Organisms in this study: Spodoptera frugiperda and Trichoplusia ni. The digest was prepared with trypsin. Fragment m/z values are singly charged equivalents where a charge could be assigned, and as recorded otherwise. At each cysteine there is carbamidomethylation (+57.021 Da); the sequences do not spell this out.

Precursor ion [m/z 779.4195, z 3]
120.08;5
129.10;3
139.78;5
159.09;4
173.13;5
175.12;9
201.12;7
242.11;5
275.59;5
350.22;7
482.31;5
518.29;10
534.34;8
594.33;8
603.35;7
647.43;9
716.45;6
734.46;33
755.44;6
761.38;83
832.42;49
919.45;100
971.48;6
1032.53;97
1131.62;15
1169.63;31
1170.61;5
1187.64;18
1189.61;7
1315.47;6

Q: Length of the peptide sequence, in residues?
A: It has 23 residues.

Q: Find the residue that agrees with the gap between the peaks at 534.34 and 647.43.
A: The spacing of 113.09 matches leucine or isoleucine (L/I), whose residue mass is 113.08.

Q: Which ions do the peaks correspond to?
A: y1 = 175.12, y4 = 518.29, y7 = 761.38, y8 = 832.42, y9 = 919.45, y10 = 1032.53, y11 = 1131.62, b3 = 350.22, b5 = 534.34, b6 = 647.43, b7 = 734.46, b7-H2O = 716.45, b12-H2O = 1187.64, b12-H2O(2+) = 594.33, int. LS-CO = 173.13, int. LS = 201.12

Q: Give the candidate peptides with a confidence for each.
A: VLHLALSPDGTTVLSAGADETLR
Est. probability: 0.99

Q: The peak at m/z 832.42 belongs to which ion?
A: m/z 832.42 corresponds to y8, i.e. the last 8 residues (AGADETLR), charge 1+.

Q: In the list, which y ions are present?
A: y1, y4, y7, y8, y9, y10 and y11.

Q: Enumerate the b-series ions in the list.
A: b3, b5, b6 and b7.

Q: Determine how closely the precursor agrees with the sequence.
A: The calculated m/z comes out at 779.4201, for an error of -0.7 ppm.